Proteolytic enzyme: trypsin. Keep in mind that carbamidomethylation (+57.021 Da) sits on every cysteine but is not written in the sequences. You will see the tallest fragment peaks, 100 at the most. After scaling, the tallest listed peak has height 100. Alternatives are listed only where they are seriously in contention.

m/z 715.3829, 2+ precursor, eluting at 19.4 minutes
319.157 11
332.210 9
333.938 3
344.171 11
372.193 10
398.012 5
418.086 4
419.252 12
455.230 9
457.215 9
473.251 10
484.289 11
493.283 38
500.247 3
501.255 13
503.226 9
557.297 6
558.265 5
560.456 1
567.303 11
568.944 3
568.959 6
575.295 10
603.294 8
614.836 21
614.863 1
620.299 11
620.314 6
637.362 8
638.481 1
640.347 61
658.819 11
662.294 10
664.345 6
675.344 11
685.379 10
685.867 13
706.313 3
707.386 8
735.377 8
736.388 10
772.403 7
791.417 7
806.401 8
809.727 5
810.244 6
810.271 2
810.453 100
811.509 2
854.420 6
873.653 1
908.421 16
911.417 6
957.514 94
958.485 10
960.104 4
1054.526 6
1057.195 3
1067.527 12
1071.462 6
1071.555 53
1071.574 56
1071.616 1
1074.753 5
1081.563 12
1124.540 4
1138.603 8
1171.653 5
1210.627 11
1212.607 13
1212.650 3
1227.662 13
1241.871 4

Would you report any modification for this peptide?
None to report.

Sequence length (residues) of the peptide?
14 residues.

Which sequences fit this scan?
TTGVNFGLFFGAAK
Match probability: 99%

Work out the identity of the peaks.
m/z 455.230: b5-H2O
m/z 493.283: y5
m/z 620.299: b6
m/z 640.347: y6
m/z 772.403: b8-H2O
m/z 810.453: y8
m/z 957.514: y9
m/z 1054.526: y10-NH3
m/z 1067.527: b10-NH3
m/z 1071.555: y10
m/z 1124.540: b11-NH3
m/z 1210.627: y12-NH3
m/z 1212.607: b12
m/z 1227.662: y12

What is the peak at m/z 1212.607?
The ion at m/z 1212.607 is b12, corresponding to the first 12 residues (TTGVNFGLFFGA), charge 1+.